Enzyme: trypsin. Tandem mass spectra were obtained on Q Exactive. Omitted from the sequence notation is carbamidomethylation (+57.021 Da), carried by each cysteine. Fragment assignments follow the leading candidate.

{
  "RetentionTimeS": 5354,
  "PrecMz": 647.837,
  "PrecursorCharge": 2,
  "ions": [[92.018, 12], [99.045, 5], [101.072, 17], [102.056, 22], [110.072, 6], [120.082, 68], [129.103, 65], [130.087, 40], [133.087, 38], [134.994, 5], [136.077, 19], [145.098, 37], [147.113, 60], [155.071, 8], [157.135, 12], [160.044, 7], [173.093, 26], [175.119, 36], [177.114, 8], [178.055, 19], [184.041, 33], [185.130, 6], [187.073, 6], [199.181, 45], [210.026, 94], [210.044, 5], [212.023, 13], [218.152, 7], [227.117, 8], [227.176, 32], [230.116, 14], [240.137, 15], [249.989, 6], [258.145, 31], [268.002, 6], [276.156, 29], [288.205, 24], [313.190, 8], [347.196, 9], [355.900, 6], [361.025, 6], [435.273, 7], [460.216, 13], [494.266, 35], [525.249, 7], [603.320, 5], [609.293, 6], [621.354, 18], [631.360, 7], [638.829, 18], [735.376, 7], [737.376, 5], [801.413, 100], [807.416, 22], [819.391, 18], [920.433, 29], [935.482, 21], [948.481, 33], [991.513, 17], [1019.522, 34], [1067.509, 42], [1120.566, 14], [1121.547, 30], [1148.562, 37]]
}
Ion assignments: Imm-E = 102.056, Imm-F = 120.082, y1-18 = 129.103, y1-17 = 130.087, y1 = 147.113, b2-17 = 227.117, y2-18 = 258.145, y2 = 276.156, y3 = 347.196, b4 = 460.216, y4 = 494.266, y5 = 609.293, p-18(2+) = 638.829, b7 = 801.413, b8 = 948.481, b9 = 1019.522, a10 = 1120.566, b10 = 1148.562
Peptide: SRTDLLDFAEK
Assignment confidence: 0.99
Explained intensity: 43%
Cleavages seen: 6 of 10
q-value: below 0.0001
Precursor neutral mass: 1293.659 Da
Order not shown by the fragments: S1-D4